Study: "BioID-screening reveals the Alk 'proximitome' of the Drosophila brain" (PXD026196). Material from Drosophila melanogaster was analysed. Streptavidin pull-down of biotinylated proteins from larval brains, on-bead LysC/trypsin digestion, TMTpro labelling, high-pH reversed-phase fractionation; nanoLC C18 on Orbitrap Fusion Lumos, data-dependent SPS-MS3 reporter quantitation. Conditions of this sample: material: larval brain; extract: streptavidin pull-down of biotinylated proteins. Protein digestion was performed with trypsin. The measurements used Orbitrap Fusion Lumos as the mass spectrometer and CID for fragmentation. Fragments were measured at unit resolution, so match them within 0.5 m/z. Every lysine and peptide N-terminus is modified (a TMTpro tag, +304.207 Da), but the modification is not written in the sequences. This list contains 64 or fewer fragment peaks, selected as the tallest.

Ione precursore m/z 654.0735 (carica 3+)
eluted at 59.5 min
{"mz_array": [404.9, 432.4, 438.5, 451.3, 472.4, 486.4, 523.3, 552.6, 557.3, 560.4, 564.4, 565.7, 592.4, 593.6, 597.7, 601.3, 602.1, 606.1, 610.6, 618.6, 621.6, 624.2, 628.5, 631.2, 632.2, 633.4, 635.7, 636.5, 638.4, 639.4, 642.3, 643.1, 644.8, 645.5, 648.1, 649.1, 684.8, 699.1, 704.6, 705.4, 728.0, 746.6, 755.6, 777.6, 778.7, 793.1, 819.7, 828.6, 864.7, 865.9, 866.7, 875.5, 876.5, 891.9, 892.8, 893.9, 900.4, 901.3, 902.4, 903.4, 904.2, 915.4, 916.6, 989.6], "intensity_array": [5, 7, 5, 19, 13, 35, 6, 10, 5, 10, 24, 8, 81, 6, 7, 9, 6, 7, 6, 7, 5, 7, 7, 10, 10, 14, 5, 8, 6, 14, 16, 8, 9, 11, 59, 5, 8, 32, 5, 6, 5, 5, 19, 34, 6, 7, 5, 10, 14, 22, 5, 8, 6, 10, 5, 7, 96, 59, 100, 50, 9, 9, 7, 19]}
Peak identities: 451.3 (y1), 486.4 (b3++), 564.4 (y2), 592.4 (b5++), 645.5 (y3-H2O), 648.1 (prec-H2O+++), 699.1 (b7++), 755.6 (b8++), 777.6 (y4), 778.7 (y4 M+1), 793.1 (y8++), 989.6 (y6)
Candidates:
1. AKYPDNVLK - firm
Calculated monoisotopic mass: 1959.1975 Da | Matched intensity: 33% | Bond coverage: 5 of 8 | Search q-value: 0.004 | Precursor neutral mass: 1959.199 Da | Residues whose order the peaks leave open: K2-Y3, P4-D5, N6-V7